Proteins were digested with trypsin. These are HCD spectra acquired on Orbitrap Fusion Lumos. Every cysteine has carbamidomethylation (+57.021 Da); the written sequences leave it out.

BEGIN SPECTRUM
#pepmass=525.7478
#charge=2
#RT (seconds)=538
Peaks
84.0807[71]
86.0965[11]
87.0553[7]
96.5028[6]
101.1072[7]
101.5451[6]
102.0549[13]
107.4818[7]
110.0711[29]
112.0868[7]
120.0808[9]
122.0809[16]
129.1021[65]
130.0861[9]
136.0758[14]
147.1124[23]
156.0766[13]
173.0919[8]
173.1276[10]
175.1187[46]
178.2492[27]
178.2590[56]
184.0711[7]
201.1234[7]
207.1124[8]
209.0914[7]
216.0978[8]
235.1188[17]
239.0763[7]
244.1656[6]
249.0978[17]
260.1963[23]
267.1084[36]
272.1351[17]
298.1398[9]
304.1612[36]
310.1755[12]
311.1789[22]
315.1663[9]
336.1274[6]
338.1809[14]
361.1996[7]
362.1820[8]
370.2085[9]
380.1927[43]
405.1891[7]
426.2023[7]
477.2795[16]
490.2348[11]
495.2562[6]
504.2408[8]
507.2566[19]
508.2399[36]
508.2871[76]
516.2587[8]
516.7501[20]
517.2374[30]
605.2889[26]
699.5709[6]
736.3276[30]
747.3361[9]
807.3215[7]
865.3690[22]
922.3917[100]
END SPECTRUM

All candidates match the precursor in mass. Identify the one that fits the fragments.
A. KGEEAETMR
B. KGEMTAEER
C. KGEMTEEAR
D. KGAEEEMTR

Final answer: B, KGEMTAEER.

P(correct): 99%
What each peak is: imm(K-NH3) 84.0807; a1 101.1072; imm(E) 102.0549; imm(R-NH3) 112.0868; y1 175.1187; b3-NH3 298.1398; y2 304.1612; b3 315.1663; y4 504.2408; precursor-NH3^2 517.2374; y5 605.2889; y6 736.3276; b7 747.3361; y7 865.3690; y8 922.3917